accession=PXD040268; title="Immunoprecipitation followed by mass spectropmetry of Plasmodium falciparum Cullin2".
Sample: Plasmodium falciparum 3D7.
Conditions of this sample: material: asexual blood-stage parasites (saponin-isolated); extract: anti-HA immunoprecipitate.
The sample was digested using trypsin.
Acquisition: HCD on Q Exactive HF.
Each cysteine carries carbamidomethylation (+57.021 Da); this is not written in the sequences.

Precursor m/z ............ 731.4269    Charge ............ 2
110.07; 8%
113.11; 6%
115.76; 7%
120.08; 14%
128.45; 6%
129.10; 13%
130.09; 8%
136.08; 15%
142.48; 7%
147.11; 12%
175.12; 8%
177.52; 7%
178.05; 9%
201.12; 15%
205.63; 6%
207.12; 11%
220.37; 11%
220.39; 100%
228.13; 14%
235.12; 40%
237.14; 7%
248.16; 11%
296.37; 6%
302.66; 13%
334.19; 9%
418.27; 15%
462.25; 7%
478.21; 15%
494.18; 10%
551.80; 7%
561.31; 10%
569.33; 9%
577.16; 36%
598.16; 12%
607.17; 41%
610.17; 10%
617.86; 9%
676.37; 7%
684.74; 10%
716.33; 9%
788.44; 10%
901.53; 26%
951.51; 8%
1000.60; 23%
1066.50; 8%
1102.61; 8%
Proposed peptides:
  INPHVLGEIAGITK, 0.99
Modified residues: none
Elemental formula: C66H112N18O19
Precursor error: +2.8 ppm
Share of listed intensity explained: 28%
Backbone bonds with an ion: 8 of 13
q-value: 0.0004
From protein: Exported protein 3 (PF3D7_1024800, Q8IJF6)
Location: 912-925
Organism: Plasmodium falciparum
Precursor neutral mass: 1460.839 Da
Residues the ladder does not order: I1-N2, G7-A10, G11-I12
Interpreted peaks: y9 at 901.53, y10 at 1000.60, y4 at 418.27, b2 at 228.13, y1-H2O at 129.10, y1 at 147.11, y2 at 248.16, b5 at 561.31, y8 at 788.44, y11^2 at 569.33, y12^2 at 617.86, int. PHV at 334.19, H immonium at 110.07, y1-NH3 at 130.09, b4 at 462.25